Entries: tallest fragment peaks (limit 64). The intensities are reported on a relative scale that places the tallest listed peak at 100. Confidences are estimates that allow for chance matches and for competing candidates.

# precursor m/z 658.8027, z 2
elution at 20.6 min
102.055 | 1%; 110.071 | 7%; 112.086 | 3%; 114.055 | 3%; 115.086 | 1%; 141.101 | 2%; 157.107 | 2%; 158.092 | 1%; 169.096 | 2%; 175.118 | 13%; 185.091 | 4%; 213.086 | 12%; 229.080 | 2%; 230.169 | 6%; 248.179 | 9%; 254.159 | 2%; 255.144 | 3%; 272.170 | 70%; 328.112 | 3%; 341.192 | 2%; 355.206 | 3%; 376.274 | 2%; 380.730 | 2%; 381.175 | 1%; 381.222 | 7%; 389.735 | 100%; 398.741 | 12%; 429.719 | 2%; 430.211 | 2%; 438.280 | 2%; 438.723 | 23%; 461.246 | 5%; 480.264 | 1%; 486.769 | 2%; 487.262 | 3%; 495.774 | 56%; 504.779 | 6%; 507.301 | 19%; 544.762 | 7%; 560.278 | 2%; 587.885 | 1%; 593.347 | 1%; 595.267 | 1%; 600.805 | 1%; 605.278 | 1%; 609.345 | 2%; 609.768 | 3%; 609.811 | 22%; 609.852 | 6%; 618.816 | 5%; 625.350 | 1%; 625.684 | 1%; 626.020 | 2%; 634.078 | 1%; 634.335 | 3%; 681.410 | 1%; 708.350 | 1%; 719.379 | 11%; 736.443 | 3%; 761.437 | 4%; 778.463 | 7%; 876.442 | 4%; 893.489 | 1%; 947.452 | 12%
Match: [Acetyl]-ADPDPALRS[Phospho]PR
Confidence in the match: almost certain
Other possibilities: none found
Modified residues: acetylation on the N-terminus and phosphorylation on S9
Formula: C52H86N17O21P
Calculated monoisotopic mass: 1315.5922 Da
Precursor error: -1.0 ppm
Share of listed intensity explained: 73%
Backbone bonds with an ion: 7 of 10
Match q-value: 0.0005
Source protein: Cold shock domain containing C2, RNA binding b (csdc2b, A0A0G2KDN7)
Measured neutral mass: 1315.591 Da
Residues whose order the peaks leave open: P3-D4, P5-A6, R8-S9
Labelled peaks: 175.118 y1, 272.170 y2, 595.267 y4, 708.350 y5, 876.442 y7, 438.723 y7++, 544.762 y9++, 114.055 b1, 229.080 b2, 157.107 y1-H2O, 158.092 y1-NH3, 254.159 y2-H2O, 255.144 y2-NH3, 341.192 y3-H3PO4, 681.410 y6-H3PO4, 778.463 y7-H3PO4, 389.735 y7-H3PO4++, 429.719 y7-H2O++, 430.211 y7-NH3++, 893.489 y8-H3PO4, 495.774 y9-H3PO4++, 947.452 b9-H3PO4, 609.811 p-H3PO4++, 141.101 int PA-CO, 169.096 int PA, 185.091 int DP-CO, 213.086 int DP, 328.112 int DPD, 381.175 int PDPA, 438.280 int PALR, 605.278 int PALRS[Phospho], 112.086 R-NH3 immonium

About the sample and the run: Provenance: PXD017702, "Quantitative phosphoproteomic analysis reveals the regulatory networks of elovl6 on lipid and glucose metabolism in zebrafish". Material from Danio rerio was analysed. The study asks how loss of the fatty acid elongase elovl6 rewires lipid and glucose metabolism in zebrafish liver. Livers of wild-type and elovl6 knockout fish (three fish pooled per sample, three samples per genotype) were analysed by transcriptomics, TMT proteomics and TMT phosphoproteomics. These runs are high-pH fractions of one TMT-labelled, phosphopeptide-enriched pool holding both genotypes. Liver lysis in 8 M urea, trypsin digestion, TMT labelling and pooling, high-pH reverse-phase fractionation into 6 fractions, IMAC phosphopeptide enrichment; nanoLC (EASY-nLC 1000) Q Exactive Plus DDA, HCD. Proteolysis: trypsin. Mass spectrometer Q Exactive Plus, fragmentation HCD.